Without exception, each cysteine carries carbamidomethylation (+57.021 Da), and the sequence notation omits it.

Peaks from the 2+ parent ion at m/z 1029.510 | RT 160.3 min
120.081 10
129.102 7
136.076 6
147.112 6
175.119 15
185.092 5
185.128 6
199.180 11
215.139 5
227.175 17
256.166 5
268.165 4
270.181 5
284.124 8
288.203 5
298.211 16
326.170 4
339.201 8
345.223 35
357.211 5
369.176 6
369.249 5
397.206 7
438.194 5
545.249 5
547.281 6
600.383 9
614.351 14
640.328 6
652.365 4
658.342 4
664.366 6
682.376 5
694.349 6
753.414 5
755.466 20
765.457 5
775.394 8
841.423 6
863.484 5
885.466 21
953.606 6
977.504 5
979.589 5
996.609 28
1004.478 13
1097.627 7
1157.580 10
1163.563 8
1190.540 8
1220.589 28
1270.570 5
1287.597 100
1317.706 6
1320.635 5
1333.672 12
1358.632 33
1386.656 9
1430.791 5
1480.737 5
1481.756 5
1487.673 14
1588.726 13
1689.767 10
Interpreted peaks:
175.119 → y1
288.203 → y2
345.223 → y3
547.281 → y5
694.349 → y6
841.423 → y7
1004.478 → y8
1190.540 → y10
1287.597 → y11
1358.632 → y12
1487.673 → y13
1588.726 → y14
1689.767 → y15
227.175 → b2
298.211 → b3
369.249 → b4
1270.570 → y11-NH3
682.376 → b7-H2O
753.414 → b8-H2O
199.180 → a2
185.128 → int. LA
256.166 → int. LAA
284.124 → int. PGE
357.211 → int. LAAT
120.081 → immonium F
136.076 → immonium Y
Candidate: LLAATTEAPGEYFFSDGIR
Certainty: secure
Competing matches: nothing close
Modifications: none | Elemental formula: C94H140N22O30 | Calculated mass: 2057.0106 Da | Source protein: Inosine-5'-monophosphate dehydrogenase 2 (IMPDH2, P12268) | Protein's organism: Homo sapiens | Order taken from the database: G10-E11, S15-D16

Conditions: The biological source of the sample is Homo sapiens. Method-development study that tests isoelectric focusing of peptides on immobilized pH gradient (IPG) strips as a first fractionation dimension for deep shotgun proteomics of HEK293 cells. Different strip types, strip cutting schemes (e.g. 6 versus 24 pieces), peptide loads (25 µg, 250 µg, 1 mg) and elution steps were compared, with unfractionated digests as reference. Conditions of this sample: run type: fraction series; strain: HEK293; material: cells; dose: 250 µg peptide; fraction: 02. Peptide fragmentation: HCD.